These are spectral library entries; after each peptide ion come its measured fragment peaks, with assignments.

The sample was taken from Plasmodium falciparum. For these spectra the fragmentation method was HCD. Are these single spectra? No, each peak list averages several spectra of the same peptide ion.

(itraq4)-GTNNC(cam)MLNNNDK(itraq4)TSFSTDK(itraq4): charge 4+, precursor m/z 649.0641
110.072[11]
127.087[6]
129.103[3]
133.044[14] imm. C(cam)
136.077[7]
145.109[28] cleaved tag
158.057[2]
171.077[2]
175.120[3]
183.114[2]
184.073[5]
195.041[2]
202.131[4] b1
207.114[5]
212.068[13]
216.081[2]
217.138[2]
228.136[3] internal-LN
228.184[14]
229.094[6] internal-NN
246.194[4]
248.619[3]
257.624[14]
266.137[30]
274.651[23]
275.185[2] a2
283.622[3]
291.217[100] y1
292.135[8]
300.648[18]
301.200[4]
303.180[10] b2
346.153[10]
388.234[3] y2-H2O
404.302[4]
405.263[3]
406.245[15] y2
417.224[26] b3
503.274[4] a4
507.294[11] y3
514.241[4] b4-NH3
531.269[27] b4
548.295[5]
556.301[3]
558.305[4]
594.327[15] y4
600.291[20]
601.342[12] y8 2+
646.279[2]
658.856[2] y9 2+
664.307[3]
674.273[3] b5-NH3
691.300[27] b5
715.877[2] y10 2+
731.328[4]
741.396[4] y5
772.899[3] y11 2+
794.346[3] a6
821.411[3] y12-NH3 2+
822.340[8] b6
828.429[4] y6
829.922[4] y12 2+
911.468[2] y7-H2O
929.479[3] y7
ID confidence: 99%